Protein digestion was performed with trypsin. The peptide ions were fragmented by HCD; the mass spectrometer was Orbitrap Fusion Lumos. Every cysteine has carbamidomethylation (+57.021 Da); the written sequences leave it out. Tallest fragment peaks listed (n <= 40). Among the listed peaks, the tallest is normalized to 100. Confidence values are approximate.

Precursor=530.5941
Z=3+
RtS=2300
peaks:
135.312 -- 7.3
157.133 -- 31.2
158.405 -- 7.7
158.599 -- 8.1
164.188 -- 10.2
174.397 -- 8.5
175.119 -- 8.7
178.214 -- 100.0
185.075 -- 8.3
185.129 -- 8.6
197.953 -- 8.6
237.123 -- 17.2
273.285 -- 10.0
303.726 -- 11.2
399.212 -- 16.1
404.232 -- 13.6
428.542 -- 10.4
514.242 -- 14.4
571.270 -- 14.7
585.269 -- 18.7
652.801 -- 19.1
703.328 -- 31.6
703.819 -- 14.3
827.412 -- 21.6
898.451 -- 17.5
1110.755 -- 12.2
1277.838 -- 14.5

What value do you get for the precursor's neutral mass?
With 1.00728 as the proton mass, (m/z − 1.00728) × 3 = 1588.760 Da.

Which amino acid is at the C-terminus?
R (arginine).

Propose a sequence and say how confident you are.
{"ALTYDQAK[GG]ADSHR": "99%"}

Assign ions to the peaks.
157.133 is a2+; 175.119 is y1+; 185.129 is b2+; 399.212 is y3+; 514.242 is y4+; 571.270 is y9++; 585.269 is y5+; 652.801 is y10++; 703.328 is y11++; 827.412 is y6+; 898.451 is y7+

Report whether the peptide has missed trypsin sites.
Missed cleavages: none.

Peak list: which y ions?
y1, y3, y4, y5, y6, y7, y9, y10 and y11.

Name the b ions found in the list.
b2.

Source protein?
Replication factor C subunit 1 (RFC1, P35251), residues 827 to 839.